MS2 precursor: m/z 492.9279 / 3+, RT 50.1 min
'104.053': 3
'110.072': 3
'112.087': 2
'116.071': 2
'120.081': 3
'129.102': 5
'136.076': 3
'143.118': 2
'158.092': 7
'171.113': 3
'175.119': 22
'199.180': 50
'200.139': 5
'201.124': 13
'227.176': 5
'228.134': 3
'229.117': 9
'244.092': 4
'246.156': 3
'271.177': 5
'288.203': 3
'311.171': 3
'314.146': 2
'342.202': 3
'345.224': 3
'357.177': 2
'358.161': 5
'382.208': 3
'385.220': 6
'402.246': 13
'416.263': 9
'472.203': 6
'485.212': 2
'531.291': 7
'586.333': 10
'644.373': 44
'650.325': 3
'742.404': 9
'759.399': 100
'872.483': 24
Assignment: LGANAMLGVSM[Oxidation]AVAR
Match confidence: strong
Also possible: LGANAM[Oxidation]LGVSMAVAR [very weak]
These differ only in where the modification sits.
Intensity explained: 16% | Cleavages seen: 6 of 14 | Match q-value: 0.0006 | Precursor neutral mass: 1475.762 Da
Marked peaks, assuming the first: immonium M at 104.05, immonium R-NH3 at 112.09, a2 at 143.12, y1-NH3 at 158.09, b2 at 171.11, y1 at 175.12, y2 at 246.16, y3 at 345.22, y4 at 416.26, y6-CH4SO at 586.33, y6 at 650.33
Likely co-fragmented peptide: IIDLENIR (2+, m/z 493.29): b2 at 227.18, y2 at 288.20, b3 at 342.20, y3 at 402.25, y4 at 531.29, y5 at 644.37, y6 at 759.40, y7 at 872.48

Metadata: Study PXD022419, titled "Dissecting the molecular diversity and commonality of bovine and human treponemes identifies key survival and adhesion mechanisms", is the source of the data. Sample conditions: material: cell pellet. Digestion was done with trypsin. Instrument: Q Exactive.